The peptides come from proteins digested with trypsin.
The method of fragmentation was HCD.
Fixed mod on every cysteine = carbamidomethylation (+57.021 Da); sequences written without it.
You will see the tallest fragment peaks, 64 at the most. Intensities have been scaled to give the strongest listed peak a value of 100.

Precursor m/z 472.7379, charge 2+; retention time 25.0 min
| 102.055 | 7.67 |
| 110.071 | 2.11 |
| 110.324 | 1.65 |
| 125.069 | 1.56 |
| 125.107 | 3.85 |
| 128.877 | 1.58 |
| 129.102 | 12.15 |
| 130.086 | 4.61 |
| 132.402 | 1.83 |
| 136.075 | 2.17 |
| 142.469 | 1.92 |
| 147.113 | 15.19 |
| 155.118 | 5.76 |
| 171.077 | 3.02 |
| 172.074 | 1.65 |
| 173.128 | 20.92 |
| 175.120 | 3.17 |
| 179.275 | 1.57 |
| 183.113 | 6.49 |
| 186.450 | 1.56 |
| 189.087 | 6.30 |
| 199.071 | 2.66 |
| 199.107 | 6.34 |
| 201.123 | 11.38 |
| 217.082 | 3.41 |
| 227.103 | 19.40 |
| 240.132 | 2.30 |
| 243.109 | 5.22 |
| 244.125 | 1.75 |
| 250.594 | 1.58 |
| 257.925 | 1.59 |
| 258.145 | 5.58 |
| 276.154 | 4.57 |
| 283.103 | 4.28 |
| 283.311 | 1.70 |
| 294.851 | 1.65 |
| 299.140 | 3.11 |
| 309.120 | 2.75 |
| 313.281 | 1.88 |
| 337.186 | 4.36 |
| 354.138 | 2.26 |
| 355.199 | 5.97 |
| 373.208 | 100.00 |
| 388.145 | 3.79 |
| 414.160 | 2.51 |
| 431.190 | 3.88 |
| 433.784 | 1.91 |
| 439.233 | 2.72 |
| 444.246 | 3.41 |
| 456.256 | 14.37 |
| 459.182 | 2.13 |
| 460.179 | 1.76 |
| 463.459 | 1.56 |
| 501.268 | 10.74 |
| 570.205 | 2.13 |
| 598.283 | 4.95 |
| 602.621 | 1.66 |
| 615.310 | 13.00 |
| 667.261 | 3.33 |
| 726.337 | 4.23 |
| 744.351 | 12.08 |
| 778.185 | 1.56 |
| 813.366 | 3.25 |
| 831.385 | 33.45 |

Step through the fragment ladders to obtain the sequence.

The 2+ precursor at m/z 472.7379 corresponds to a neutral mass of 943.461 Da.

We read the y series from the C-terminus, starting from water plus a proton (19.018):
y1 147.113: +128.095 = K
y2 276.154: +129.041 = E
y3 373.208: +97.054 = P
y4 444.246: +71.038 = A
y5 501.268: +57.022 = G
y6 615.310: +114.042 = N
y7 744.351: +129.041 = E
y8 831.385: +87.034 = S
Interval from the last y ion to the full peptide (MH+): 113.08 = L/I

The peptide LSENGAPEK is the match, with a theoretical mass of 943.461 Da. The steps do not tell L from I, so the letters chosen there are not shown by the ladders.

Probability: 99%
Assignments: 373.208 = y(3); 831.385 = y(8); 173.128 = a(2); 227.103 = internal PE; 147.113 = y(1); 615.310 = y(6); 129.102 = y(1)-H2O; 744.351 = y(7); 201.123 = b(2); 501.268 = y(5); 102.055 = immonium E; 183.113 = b(2)-H2O; 199.107 = internal PE-CO; 189.087 = internal SE-CO; 355.199 = y(3)-H2O; 258.145 = y(2)-H2O; 243.109 = internal NGA; 598.283 = y(6)-NH3; 130.086 = y(1)-NH3; 276.154 = y(2); 726.337 = y(7)-H2O; 388.145 = internal SENG; 217.082 = internal SE; 444.246 = y(4); 813.366 = y(8)-H2O; 199.071 = internal SE-H2O